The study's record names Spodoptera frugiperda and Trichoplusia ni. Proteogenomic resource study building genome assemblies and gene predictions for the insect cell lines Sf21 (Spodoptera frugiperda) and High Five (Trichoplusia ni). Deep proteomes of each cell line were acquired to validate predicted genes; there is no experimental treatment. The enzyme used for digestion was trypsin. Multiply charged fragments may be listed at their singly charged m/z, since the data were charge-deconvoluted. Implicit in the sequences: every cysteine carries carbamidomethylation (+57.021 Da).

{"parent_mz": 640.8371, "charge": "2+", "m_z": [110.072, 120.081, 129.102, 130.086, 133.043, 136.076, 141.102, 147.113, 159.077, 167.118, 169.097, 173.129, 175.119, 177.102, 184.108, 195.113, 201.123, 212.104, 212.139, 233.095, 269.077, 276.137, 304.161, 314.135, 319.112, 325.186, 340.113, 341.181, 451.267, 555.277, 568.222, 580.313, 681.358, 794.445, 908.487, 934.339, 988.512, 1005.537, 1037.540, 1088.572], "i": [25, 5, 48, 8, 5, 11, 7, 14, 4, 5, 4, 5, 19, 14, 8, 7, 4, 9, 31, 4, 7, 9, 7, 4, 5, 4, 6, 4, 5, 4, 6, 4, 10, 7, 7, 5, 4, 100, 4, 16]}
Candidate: KM(+15.99)PNLTEIYR
Estimated confidence: high, 99%
Chemical formula: C56H93N15O17S | Calculated mass: 1279.6595 Da | Neutral mass: 1279.660 Da
Assigned peaks: imm Y = 136.076 | y1 = 175.119 | b2-CH4SO = 212.139 | b2 = 276.137 | internal-PNL = 325.186 | y5 2+ = 341.181 | y3 = 451.267 | internal-PNLTE = 555.277 | y4 = 580.313 | y5 = 681.358 | y6 = 794.445 | y7 = 908.487 | y8-NH3 = 988.512 | y8 = 1005.537 | y9-CH4SO = 1088.572